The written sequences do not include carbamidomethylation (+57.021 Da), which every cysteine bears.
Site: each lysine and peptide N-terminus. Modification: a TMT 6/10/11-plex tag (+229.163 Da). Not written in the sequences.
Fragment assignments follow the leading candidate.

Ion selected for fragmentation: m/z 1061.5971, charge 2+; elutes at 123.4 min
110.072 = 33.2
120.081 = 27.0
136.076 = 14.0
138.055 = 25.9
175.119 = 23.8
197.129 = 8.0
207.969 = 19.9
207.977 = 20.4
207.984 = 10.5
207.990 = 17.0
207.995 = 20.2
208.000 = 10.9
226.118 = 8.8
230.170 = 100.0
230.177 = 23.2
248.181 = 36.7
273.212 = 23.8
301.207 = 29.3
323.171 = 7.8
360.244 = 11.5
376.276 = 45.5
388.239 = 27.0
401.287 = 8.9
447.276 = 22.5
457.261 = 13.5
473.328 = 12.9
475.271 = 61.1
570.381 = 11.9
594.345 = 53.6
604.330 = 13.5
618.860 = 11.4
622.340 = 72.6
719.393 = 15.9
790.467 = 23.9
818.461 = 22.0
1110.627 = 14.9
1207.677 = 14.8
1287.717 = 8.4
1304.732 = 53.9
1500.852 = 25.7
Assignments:
175.119 → y1 +R
401.287 → y3 +LL
1110.627 → y11
1207.677 → y12 +P
1304.732 → y13 +P
1500.852 → y15 +PV
301.207 → b1 +A
388.239 → b2 +S
475.271 → b3 +S
622.340 → b4 +F
719.393 → b5 +P
818.461 → b6 +V
457.261 → b3-H2O
604.330 → b4-H2O
273.212 → a1
360.244 → a2
447.276 → a3
594.345 → a4
790.467 → a6
197.129 → int. PV
226.118 → int. PGA
323.171 → int. PPGA
120.081 → imm F
230.170 → intact tag
Leading candidate: ASSFPVPPPGAQGVAELLR, 0.99
Chemical formula: C94[13C]4H157N24[15N]O27; Calculated monoisotopic mass: 2121.1785 Da; Precursor error: +0.5 ppm; Species: Homo sapiens; Measured neutral mass: 2121.180 Da; Order not shown by the fragments: P9-E16

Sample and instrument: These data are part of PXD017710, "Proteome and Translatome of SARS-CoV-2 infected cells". Sample species: Homo sapiens. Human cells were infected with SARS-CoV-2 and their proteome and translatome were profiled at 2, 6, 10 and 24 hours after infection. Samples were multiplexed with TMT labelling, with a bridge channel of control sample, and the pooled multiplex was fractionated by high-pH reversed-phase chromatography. Recorded for this sample: run type: fraction series; material: cells; fraction: 6. The proteins underwent trypsin digestion. The peptide ions were fragmented by HCD; the mass spectrometer was Q Exactive HF.